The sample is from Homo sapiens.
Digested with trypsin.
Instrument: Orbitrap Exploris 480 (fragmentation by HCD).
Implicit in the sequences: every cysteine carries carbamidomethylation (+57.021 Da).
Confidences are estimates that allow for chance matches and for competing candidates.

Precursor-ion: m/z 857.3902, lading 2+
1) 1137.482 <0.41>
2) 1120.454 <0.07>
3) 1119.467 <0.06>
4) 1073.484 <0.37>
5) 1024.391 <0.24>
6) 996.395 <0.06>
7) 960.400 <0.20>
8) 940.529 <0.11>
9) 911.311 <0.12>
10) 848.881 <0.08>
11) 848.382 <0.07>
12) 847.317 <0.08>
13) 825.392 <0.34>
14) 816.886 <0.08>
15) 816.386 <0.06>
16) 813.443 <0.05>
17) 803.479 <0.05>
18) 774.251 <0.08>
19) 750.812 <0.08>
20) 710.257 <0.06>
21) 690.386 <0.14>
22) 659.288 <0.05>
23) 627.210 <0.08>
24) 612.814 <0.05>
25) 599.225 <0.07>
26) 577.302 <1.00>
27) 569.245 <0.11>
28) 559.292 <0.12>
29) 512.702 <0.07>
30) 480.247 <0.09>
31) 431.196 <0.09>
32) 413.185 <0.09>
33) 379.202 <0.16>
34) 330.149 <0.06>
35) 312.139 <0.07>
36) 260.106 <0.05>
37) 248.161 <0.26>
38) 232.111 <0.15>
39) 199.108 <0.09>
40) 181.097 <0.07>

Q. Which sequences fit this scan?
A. CVDDHM(ox)HLIPTMTK (almost certain)

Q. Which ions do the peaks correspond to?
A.
  248.161 y_2 +TK
  379.202 y_3 +M
  480.247 y_4 +T
  577.302 y_5 +P
  690.386 y_6 +I
  940.529 y_8 +HL
  612.814 y_10^2 +HM(ox)
  260.106 b_2 +CV
  774.251 b_6
  911.311 b_7 +H
  1024.391 b_8 +L
  512.702 b_8^2
  1137.482 b_9 +I
  569.245 b_9^2
  559.292 y_5-H2O
  710.257 b_6-CH4SO
  847.317 b_7-CH4SO
  960.400 b_8-CH4SO
  1073.484 b_9-CH4SO
  1119.467 b_9-H2O
  659.288 b_11-H2O^2
  232.111 a_2
  825.392 precursor-CH4SO^2
  848.382 precursor-H2O^2
  848.881 precursor-NH3^2
  181.097 PT-H2O internal
  199.108 PT internal
  312.139 PTM-H2O internal
  330.149 PTM internal
  431.196 PTMT internal

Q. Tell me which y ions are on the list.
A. y2, y3, y4, y5, y6, y8 and y10.